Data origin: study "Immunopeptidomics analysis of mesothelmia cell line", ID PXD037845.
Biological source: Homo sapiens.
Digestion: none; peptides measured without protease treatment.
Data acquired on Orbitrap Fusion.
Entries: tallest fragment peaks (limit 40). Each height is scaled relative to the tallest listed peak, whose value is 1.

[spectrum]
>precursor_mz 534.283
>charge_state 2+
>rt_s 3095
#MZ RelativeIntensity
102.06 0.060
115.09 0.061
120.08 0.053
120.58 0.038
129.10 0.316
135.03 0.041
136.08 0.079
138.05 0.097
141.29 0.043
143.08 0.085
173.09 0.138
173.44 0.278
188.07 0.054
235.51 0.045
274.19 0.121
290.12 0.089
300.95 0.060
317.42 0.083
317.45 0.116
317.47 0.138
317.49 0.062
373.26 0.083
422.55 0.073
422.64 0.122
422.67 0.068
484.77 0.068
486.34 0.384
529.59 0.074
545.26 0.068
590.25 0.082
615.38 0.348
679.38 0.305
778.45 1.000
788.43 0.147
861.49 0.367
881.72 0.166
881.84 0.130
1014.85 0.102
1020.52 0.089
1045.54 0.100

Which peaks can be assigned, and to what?
y2 274.19 | y3 373.26 | y4 486.34 | y5 615.38 | y6 778.45 | b2 143.08 | b3 290.12 | y7-CH4SO 861.49 | a2 115.09 | imm. E 102.06 | imm. Y 136.08

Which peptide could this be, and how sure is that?
AAM[+15.9949]YELVRV
Probability correct: 99%
Also possible: none found

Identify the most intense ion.
At m/z 778.45: y6, corresponding to the last 6 residues (YELVRV), charge 1+.

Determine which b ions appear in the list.
b2 and b3.

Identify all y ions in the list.
y2, y3, y4, y5 and y6.

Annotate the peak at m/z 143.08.
m/z 143.08 is labelled b2, which refers to the first 2 residues (AA), charge 1+.